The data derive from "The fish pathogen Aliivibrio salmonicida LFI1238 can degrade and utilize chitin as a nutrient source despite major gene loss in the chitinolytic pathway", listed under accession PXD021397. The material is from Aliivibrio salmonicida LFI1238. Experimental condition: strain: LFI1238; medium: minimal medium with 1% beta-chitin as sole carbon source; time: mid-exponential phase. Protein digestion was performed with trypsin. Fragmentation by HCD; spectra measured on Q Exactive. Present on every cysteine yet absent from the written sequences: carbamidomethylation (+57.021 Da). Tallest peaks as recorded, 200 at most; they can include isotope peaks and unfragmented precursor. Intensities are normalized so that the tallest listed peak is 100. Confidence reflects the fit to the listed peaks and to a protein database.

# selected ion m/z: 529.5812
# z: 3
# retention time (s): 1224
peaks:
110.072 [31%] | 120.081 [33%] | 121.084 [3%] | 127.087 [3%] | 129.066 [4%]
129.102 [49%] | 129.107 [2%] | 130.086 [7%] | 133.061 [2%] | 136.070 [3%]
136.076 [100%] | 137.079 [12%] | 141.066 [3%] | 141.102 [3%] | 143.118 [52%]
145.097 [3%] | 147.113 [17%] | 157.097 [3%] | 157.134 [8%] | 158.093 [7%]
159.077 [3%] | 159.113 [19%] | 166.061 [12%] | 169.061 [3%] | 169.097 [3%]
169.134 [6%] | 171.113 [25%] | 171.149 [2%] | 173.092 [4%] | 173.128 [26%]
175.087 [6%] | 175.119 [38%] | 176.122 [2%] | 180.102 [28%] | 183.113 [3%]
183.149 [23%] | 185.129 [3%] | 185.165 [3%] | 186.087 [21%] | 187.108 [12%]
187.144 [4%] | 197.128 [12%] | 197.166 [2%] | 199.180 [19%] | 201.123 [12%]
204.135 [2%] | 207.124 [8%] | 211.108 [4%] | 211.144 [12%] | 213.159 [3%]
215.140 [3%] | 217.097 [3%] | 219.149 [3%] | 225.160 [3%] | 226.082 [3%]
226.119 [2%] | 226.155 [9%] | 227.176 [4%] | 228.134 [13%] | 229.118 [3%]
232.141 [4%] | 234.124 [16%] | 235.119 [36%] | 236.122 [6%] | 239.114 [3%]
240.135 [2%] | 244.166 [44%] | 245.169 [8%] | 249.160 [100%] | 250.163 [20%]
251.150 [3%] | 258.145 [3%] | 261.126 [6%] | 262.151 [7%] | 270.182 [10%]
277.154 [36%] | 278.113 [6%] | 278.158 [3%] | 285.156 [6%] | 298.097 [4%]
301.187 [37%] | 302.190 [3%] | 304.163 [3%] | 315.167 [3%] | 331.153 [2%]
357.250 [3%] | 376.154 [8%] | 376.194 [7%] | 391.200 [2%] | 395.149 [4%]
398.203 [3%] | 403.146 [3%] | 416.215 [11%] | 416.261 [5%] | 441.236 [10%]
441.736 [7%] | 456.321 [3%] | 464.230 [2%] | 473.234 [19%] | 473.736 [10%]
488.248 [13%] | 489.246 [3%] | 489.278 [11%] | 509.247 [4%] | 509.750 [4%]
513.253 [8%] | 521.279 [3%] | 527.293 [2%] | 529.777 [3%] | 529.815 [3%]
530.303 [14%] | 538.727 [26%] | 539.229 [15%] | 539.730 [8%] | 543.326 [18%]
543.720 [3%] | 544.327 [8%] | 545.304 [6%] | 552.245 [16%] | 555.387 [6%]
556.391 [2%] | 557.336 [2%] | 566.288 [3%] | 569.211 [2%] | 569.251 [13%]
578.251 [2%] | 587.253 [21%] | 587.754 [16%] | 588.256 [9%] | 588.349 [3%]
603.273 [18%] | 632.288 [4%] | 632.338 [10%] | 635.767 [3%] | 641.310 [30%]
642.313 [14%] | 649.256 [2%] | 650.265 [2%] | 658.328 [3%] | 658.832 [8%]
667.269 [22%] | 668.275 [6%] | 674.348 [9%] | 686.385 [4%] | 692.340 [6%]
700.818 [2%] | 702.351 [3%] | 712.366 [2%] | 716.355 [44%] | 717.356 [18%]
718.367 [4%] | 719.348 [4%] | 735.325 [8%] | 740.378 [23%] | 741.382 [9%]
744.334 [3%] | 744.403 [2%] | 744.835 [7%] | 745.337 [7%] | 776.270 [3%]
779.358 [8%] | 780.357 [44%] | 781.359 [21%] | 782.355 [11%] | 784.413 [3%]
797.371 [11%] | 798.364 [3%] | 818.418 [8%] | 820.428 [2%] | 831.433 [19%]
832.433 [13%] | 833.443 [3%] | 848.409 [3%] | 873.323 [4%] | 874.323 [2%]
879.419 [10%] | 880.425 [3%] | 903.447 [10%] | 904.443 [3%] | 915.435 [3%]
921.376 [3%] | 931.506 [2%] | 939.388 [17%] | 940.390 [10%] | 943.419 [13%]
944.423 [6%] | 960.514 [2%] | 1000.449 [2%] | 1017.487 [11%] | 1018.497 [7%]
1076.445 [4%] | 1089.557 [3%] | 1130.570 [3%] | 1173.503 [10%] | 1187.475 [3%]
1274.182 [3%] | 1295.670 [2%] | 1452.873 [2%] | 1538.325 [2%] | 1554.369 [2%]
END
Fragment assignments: y1 +K at 147.113, y2 +P at 244.166, y3 +G at 301.187, y4 +N(+0.98) at 416.215, y6 +SE at 632.288, y7 +F at 779.358, y8 +C at 939.388, y9 +H at 1076.445, y9++ at 538.727, y10 +P at 1173.503, y10++ at 587.253, y12++ +IN at 700.818, y13++ +S at 744.334, b2 +VS at 187.108, y1-H2O at 129.102, y1-NH3 at 130.086, y2-H2O at 226.155, y4-H2O at 398.203, y8-H2O at 921.376, y10-H2O++ at 578.251, y11-NH3++ at 635.767, y13-H2O++ at 735.325, b2-H2O at 169.097, a2 at 159.113, internal SIN at 315.167, internal PHC at 395.149, H immonium at 110.072, F immonium at 120.081, F immonium M+1 at 121.084, y2 M+1 at 245.169, y3 M+1 at 302.190, y9++ M+1 at 539.229, y9++ M+2 at 539.730, y10++ M+1 at 587.754, y10++ M+2 at 588.256, y8 M+1 at 940.390
Putative IDs:
#1 VSINPHCFSEN(+0.98)GPK, firm
Chemical formula: C68H103N19O23S
Share of listed intensity explained: 23%
Source protein: Alkanal monooxygenase (luxB, B6ESM4)
Position in protein: 158-171
Organism: Aliivibrio salmonicida
Observed mass: 1585.722 Da